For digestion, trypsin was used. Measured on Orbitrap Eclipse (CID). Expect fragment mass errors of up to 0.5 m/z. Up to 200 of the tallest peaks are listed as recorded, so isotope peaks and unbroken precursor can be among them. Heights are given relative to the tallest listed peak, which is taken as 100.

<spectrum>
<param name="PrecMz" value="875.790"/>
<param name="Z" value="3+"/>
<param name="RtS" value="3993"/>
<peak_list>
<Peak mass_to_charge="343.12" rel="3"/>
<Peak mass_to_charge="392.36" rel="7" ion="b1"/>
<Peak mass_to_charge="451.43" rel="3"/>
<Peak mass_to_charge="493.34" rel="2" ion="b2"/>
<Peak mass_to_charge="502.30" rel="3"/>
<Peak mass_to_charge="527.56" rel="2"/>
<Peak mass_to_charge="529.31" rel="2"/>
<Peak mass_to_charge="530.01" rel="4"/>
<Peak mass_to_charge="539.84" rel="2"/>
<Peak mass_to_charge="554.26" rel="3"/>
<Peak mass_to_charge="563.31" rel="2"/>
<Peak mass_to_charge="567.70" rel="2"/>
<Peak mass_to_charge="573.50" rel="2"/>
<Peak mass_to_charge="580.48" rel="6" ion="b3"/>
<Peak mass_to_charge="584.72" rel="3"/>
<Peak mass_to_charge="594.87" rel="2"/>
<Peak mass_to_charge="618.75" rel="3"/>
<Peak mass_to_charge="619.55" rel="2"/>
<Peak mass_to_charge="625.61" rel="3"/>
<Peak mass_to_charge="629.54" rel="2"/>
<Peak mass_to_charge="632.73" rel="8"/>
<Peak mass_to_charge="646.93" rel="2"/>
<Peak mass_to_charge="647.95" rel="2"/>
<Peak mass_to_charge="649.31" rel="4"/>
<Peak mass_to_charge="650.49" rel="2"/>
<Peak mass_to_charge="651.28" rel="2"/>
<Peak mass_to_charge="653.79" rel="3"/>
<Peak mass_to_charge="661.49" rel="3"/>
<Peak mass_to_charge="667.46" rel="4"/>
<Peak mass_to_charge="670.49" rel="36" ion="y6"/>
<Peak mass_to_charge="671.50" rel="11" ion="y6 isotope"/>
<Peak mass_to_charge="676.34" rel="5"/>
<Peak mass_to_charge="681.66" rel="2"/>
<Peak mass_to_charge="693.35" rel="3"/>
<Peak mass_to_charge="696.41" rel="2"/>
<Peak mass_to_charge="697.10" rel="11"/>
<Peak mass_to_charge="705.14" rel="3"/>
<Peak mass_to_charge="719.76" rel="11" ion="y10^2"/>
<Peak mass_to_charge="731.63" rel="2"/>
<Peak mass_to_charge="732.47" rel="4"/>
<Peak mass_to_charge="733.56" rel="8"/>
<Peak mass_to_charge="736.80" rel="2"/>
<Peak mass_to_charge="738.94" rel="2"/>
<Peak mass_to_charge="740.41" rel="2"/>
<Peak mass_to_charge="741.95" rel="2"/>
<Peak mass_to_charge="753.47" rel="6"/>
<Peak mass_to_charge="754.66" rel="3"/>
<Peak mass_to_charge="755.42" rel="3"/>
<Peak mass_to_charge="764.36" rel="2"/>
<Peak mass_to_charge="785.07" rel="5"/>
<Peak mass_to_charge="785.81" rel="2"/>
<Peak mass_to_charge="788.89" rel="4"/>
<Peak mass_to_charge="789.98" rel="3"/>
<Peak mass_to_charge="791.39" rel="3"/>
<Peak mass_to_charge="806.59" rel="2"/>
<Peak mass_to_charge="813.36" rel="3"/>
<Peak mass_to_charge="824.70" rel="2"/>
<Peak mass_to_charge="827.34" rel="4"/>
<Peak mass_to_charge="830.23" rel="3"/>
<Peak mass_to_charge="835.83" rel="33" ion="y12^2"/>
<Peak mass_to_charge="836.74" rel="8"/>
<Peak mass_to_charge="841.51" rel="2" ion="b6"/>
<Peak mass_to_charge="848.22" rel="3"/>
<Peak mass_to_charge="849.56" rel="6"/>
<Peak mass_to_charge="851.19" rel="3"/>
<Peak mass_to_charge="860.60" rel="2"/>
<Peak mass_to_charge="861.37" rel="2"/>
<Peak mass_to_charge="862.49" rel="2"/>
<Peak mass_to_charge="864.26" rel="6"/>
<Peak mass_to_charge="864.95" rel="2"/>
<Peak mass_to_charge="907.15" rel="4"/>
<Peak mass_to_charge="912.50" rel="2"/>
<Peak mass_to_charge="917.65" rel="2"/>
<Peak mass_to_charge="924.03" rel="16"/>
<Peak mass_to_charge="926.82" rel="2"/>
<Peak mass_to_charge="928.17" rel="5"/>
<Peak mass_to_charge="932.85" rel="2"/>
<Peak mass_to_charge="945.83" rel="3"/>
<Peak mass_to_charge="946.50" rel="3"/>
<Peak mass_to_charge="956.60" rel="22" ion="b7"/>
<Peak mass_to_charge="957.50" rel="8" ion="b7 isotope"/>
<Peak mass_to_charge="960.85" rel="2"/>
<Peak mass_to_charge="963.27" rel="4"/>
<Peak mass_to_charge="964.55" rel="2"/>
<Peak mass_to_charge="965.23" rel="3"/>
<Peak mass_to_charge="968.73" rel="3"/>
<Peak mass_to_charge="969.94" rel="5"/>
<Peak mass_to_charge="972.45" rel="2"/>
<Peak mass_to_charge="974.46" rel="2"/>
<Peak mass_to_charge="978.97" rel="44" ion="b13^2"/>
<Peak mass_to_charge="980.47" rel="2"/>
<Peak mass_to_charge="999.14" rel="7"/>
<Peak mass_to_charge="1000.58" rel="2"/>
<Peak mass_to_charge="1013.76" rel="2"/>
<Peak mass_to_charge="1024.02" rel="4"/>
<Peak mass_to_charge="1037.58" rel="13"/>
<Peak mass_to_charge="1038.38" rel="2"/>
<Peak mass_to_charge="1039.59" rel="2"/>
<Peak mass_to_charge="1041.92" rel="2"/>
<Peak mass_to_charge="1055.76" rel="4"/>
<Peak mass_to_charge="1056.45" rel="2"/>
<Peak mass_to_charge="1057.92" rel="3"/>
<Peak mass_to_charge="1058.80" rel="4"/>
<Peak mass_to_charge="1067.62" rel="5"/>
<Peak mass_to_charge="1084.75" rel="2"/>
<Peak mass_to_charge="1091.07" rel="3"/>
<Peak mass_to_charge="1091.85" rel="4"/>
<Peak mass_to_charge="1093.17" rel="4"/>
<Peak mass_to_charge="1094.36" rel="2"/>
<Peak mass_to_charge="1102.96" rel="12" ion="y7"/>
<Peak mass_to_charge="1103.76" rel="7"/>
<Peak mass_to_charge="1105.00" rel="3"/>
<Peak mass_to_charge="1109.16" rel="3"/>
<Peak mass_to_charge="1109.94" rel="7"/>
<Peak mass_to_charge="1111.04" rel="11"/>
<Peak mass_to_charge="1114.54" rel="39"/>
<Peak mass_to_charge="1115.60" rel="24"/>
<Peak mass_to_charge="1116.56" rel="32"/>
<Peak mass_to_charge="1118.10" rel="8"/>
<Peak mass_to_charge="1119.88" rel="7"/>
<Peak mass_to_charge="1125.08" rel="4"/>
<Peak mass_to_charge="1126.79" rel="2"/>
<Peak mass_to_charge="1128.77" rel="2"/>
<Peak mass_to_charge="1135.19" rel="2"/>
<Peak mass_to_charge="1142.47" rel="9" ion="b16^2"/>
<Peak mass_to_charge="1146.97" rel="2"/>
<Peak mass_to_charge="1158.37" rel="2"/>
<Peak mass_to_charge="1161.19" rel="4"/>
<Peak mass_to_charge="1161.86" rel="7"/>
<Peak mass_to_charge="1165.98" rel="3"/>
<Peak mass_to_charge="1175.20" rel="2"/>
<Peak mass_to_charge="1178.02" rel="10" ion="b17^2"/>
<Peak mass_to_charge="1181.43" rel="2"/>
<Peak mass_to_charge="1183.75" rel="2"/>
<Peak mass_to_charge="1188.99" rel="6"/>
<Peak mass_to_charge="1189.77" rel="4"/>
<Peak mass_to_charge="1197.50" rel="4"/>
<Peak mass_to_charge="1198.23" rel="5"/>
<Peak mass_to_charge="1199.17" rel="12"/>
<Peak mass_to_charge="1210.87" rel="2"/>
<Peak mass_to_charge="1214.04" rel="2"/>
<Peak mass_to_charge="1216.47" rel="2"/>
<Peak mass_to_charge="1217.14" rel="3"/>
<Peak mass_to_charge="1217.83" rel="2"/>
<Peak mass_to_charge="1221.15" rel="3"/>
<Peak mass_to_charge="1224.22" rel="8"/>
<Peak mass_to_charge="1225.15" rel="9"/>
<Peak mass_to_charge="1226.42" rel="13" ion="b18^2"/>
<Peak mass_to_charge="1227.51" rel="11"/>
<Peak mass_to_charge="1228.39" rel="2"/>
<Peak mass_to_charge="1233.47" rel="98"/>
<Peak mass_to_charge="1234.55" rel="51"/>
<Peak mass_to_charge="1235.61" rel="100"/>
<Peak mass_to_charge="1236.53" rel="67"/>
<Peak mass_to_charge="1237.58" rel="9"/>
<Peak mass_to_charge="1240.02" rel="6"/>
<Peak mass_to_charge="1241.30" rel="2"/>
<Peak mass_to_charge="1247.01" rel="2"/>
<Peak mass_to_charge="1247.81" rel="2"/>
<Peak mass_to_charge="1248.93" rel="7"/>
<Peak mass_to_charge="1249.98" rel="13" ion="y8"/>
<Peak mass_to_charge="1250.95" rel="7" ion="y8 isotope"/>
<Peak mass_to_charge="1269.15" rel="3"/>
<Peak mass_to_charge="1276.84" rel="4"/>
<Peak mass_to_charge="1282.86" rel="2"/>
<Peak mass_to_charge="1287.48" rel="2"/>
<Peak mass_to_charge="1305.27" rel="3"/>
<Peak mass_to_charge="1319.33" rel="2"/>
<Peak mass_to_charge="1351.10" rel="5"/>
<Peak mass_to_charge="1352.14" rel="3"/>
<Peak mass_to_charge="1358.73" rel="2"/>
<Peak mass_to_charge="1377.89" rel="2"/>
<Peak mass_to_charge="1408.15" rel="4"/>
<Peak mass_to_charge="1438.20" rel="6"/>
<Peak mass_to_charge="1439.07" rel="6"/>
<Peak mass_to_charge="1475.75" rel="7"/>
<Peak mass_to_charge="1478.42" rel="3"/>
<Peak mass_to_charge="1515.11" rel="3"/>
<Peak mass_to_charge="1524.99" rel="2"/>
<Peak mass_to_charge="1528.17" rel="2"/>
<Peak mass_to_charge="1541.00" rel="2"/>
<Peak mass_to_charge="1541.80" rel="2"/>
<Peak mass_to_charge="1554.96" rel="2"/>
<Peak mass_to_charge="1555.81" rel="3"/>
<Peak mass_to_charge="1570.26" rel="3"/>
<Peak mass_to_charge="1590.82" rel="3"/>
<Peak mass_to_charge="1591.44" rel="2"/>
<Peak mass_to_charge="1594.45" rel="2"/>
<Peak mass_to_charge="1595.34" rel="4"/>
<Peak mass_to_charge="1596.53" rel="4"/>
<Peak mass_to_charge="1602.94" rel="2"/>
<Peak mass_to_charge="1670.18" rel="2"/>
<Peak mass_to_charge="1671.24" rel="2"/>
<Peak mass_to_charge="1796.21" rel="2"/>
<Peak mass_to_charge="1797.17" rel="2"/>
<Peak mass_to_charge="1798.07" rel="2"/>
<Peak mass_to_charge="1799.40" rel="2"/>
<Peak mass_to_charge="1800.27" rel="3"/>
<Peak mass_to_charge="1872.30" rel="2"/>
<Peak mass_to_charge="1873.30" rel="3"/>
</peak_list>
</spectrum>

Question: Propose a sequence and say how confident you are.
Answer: (+304.21)-STSSSSDTMSTFK(+304.21)PMVAPR
Certainty: confident, 99%

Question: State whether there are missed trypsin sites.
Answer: None were missed.